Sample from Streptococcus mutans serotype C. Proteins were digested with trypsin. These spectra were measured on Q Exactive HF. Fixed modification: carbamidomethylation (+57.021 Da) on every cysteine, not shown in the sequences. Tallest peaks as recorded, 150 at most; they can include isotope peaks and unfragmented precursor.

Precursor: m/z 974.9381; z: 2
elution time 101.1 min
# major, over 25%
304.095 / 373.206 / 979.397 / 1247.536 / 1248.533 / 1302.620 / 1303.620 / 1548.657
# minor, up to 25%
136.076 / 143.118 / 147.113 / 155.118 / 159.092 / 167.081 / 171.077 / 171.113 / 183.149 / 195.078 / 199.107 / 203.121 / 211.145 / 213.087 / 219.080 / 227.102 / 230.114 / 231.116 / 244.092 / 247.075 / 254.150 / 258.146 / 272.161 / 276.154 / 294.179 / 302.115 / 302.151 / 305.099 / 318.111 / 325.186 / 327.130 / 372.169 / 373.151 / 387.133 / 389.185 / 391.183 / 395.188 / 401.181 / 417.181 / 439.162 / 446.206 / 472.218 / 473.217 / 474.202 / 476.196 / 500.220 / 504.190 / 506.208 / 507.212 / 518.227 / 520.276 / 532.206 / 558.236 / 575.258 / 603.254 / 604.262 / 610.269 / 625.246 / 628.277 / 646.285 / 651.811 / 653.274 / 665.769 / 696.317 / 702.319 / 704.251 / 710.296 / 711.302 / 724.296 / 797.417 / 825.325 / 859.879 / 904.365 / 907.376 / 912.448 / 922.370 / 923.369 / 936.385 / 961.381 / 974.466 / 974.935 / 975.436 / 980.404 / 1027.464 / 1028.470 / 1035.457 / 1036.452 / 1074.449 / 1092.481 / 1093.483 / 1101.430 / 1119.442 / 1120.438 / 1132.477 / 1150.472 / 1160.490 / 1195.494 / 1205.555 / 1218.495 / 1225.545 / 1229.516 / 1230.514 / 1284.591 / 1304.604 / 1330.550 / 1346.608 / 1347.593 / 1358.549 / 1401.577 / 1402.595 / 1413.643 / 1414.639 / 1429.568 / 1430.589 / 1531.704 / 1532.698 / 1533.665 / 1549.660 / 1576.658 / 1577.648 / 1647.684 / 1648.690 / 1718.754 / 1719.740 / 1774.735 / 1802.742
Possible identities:
- VMADWVPDQMYAFPEK, carrying a sodium ion in place of a proton (+21.982 Da) at an undetermined site 0.90
Observed mass: 1947.862 Da
Assigned peaks: 136.076 [imm(Y)]; 147.113 [y1]; 159.092 [imm(W)]; 203.121 [a2]; 231.116 [b2]; 258.146 [y2-H2O]; 276.154 [y2]; 302.151 [b3]; 318.111 [MAD internal]; 373.151 [ADW internal]; 373.206 [y3]; 389.185 [a4]; 401.181 [DWV internal]; 417.181 [b4]; 472.218 [ADWV internal]; 473.217 [ADWV internal 13C]; 504.190 [MADW internal]; 520.276 [y4]; 603.254 [b5]; 604.262 [b5 13C]; 702.319 [b6]; 859.879 [y14 2+]; 936.385 [b8]; 974.935 [prec 2+]; 975.436 [prec 2+ 13C]; 1132.477 [y9-H2O]; 1150.472 [y9]; 1195.494 [b10]; 1229.516 [y10-H2O]; 1230.514 [y10-H2O 13C]; 1247.536 [y10]; 1248.533 [y10 13C]; 1330.550 [a11]; 1346.608 [y11]; 1358.549 [b11]; 1429.568 [b12]; 1532.698 [y12]; 1548.657 [a13]; 1549.660 [a13 13C]; 1576.658 [b13]; 1577.648 [b13 13C]; 1647.684 [y13]; 1648.690 [y13 13C]; 1718.754 [y14]; 1802.742 [b15]